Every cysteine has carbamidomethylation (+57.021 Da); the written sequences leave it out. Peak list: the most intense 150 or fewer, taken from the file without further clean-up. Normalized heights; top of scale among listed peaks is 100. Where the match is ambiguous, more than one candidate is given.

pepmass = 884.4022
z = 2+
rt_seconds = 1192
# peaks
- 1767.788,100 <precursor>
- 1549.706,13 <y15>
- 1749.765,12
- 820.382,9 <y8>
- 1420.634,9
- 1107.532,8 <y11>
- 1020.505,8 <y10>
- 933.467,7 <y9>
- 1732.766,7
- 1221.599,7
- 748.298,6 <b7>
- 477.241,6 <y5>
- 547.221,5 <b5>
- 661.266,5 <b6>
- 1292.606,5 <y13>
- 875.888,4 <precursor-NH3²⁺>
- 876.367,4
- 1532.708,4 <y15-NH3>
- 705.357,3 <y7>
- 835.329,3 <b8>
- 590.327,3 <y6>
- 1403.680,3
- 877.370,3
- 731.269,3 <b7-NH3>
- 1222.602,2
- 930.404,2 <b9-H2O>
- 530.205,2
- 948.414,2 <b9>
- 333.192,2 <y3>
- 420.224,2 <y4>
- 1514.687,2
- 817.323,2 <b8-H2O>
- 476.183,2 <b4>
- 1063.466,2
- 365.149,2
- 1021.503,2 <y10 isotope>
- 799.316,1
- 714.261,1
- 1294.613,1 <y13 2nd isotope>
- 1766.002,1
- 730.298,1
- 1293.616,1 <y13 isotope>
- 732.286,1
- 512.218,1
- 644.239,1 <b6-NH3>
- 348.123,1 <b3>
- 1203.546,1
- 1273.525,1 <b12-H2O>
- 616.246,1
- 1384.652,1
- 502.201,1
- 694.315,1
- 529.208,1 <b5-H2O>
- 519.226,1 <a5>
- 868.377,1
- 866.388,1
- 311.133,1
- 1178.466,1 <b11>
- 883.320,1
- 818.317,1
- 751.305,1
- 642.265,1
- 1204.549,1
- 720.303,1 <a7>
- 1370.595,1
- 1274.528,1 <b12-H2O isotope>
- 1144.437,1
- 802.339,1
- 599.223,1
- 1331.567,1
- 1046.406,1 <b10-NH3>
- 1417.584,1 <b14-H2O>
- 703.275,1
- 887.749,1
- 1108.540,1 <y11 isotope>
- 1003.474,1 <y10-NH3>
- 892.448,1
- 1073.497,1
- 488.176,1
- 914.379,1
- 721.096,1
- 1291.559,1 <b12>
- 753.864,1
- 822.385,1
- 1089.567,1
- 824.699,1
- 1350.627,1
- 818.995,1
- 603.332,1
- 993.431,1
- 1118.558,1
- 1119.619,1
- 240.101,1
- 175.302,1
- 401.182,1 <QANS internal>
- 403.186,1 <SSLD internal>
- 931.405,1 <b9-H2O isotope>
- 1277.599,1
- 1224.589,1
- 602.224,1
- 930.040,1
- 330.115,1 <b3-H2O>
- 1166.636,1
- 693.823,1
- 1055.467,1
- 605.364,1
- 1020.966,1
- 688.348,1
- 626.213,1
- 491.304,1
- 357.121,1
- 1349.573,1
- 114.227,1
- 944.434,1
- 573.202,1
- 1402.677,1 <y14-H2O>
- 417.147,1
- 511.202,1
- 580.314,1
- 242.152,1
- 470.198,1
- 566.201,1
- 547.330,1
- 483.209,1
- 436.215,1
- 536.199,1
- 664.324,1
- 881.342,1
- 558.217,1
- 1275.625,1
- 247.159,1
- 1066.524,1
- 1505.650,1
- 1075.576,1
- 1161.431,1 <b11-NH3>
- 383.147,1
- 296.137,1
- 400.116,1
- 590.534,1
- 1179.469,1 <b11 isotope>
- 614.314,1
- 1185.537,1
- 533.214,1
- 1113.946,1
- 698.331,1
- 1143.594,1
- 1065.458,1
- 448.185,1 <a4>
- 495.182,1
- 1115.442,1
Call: SMEQANSSLDDLGSSAR (99%)
Modified residues: none
Calculated mass: 1766.7741 Da
Precursor mass error: +8.9 ppm
Share of listed intensity explained: 70%
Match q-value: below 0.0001
Neutral mass: 1766.790 Da

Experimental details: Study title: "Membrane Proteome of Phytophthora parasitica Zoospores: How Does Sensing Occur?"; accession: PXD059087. In terms of species, the sample is from Phytophthora nicotianae. Recorded for this sample: material: zoospore flagella membrane fraction; time: zoospore stage; medium: V8 liquid medium, then 2% water agar for 7 days, zoospores released in water; extract: membrane-enriched (Mem-PER), SDS-PAGE gel band in-gel tryptic digest. Peptides were produced with trypsin as the protease. Measurements were performed with timsTOF Pro as the instrument.